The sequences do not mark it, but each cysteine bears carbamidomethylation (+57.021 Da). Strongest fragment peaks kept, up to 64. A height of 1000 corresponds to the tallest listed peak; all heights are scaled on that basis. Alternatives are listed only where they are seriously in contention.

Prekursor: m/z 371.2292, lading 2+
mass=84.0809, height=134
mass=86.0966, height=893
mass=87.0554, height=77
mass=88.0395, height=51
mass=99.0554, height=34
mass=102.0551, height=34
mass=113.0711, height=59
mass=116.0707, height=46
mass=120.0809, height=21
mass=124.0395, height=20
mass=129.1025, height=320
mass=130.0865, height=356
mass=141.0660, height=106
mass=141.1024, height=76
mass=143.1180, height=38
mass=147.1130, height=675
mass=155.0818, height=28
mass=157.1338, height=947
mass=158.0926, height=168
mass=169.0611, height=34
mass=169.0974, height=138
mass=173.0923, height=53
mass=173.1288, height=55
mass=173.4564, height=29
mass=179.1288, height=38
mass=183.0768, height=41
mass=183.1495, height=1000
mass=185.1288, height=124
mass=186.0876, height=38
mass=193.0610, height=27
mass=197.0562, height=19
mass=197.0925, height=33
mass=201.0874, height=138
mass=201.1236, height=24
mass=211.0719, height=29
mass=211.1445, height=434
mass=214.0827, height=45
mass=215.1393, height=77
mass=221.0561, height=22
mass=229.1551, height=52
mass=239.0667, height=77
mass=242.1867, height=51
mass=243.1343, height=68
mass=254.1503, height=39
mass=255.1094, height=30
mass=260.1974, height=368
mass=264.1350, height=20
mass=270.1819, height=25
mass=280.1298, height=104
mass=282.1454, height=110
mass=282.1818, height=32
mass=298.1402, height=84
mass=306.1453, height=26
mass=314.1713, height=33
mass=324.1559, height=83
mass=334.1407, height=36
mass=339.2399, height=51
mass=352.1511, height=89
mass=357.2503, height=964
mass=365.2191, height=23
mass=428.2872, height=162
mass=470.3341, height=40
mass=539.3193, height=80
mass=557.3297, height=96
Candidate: ALEAPIK
Est. probability: 0.99
Modifications: none
Theoretical neutral mass: 740.4432 Da
Error: +0.8 ppm
Order not shown by the fragments: A1-L2
Fragment ions: 183.1495 = internal PI-CO | 357.2503 = y3 | 157.1338 = a2 | 86.0966 = immonium L/I | 147.1130 = y1 | 211.1445 = internal PI | 260.1974 = y2 | 130.0865 = y1-NH3 | 129.1025 = y1-H2O | 428.2872 = y4 | 201.0874 = internal EA | 169.0974 = internal AP | 84.0809 = immonium K-NH3 | 185.1288 = b2 | 280.1298 = internal EAP-H2O | 557.3297 = y5 | 298.1402 = internal EAP | 539.3193 = y5-H2O | 215.1393 = internal LE-CO | 141.1024 = internal AP-CO | 243.1343 = internal LE | 173.0923 = internal EA-CO | 242.1867 = y2-H2O | 339.2399 = y3-H2O | 183.0768 = internal EA-H2O | 102.0551 = immonium E | 314.1713 = b3 | 282.1818 = internal API

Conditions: The origin of the sample is Fusobacterium nucleatum subsp. nucleatum ATCC 23726. The sample: strain: ATCC 23726; material: cells; genome: NZ_CP028109.1. Protein cleavage by trypsin. For these measurements the instrument was Orbitrap Fusion and fragmentation was done by HCD.